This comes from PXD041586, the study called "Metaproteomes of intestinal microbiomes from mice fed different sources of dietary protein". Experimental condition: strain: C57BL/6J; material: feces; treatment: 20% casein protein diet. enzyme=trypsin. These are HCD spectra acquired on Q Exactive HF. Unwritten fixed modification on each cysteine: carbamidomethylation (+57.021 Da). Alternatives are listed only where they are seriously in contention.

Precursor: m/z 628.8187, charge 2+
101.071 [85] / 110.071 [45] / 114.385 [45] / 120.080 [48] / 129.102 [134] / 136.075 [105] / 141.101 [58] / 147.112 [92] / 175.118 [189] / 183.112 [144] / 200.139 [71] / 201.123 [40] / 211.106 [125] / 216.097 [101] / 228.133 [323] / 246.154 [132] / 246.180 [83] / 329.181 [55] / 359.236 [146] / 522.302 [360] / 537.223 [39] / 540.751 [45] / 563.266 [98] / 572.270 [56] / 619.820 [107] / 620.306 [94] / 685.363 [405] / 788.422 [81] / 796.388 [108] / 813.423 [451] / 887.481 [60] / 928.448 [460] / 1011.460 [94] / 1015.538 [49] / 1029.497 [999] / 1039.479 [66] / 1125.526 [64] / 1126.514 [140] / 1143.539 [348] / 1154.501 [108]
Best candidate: INTDQYYLAR (almost certain)
Mass error: +2.5 ppm | Share of listed intensity explained: 77% | Cleavages seen: 9 of 9 | Protein match: Sucrase-isomaltase, intestinal (Mgam, A0A571BF69) | Measured neutral mass: 1255.623 Da | Stretches of unproven order: none
Assignments: [(1029.497, "y8"), (928.448, "y7"), (813.423, "y6"), (685.363, "y5"), (522.302, "y4"), (1143.539, "y9"), (228.133, "b2"), (175.118, "y1"), (359.236, "y3"), (1126.514, "y9-NH3"), (246.154, "y2"), (211.106, "b2-NH3"), (136.075, "imm. Y"), (216.097, "internal-NT"), (563.266, "y9-H2O++"), (620.306, "prec-NH3++"), (101.071, "imm. Q"), (200.139, "a2"), (1125.526, "y9-H2O"), (572.270, "b5"), (329.181, "b3")]